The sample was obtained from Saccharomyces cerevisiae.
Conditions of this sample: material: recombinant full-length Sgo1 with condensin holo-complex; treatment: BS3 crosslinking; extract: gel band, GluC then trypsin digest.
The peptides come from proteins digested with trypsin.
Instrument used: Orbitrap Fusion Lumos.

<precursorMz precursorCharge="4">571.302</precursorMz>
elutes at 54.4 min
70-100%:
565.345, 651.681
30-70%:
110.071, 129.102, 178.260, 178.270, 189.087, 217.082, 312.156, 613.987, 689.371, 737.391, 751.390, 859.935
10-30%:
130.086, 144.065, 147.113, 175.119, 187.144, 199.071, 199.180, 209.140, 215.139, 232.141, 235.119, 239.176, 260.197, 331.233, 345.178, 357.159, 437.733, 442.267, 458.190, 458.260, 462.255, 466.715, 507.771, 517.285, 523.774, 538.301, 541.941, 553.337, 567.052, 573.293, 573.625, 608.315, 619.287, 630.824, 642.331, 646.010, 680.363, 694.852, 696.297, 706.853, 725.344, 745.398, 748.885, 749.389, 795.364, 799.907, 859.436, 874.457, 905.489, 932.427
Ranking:
#1 DTLLTNKHVVDATHGDPHALK 99%
Theoretical neutral mass: 2281.1815 Da | Bonds covered: 14 of 20 | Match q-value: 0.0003 | Protein match: Glutamyl endopeptidase (sspA, P0C1U8) | Protein positions: 112-132 | Organism: Staphylococcus aureus | Neutral mass: 2281.179 Da | Order not shown by the fragments: D1-T2, T5-K7, V10-D11, A12-T13, P17-H18
Marked peaks: 147.113: y1 +K | 260.197: y2 +L | 331.233: y3 +A | 565.345: y5 +PH | 680.363: y6 +D | 737.391: y7 +G | 874.457: y8 +H | 437.733: y8(2+) | 523.774: y10(2+) +AT | 630.824: y12(2+) +VD | 748.885: y14(2+) +HV | 613.987: y17(3+) +TNK | 651.681: y18(3+) +L | 689.371: y19(3+) +L | 517.285: y19(4+) | 217.082: b2 +DT | 462.255: b8(2+) | 859.436: b16(2+) | 573.293: b16(3+) | 129.102: y1-H2O | 130.086: y1-NH3 | 199.071: b2-H2O | 312.156: b3-H2O | 905.489: b8-H2O | 189.087: a2 | 567.052: p-NH3(4+) | 187.144: internal TL-CO | 215.139: internal TL | 235.119: internal PH | 442.267: internal LLTN | 110.071: H immonium | 573.625: b16(3+) 13C | 749.389: y14(2+) 13C | 859.935: b16(2+) 13C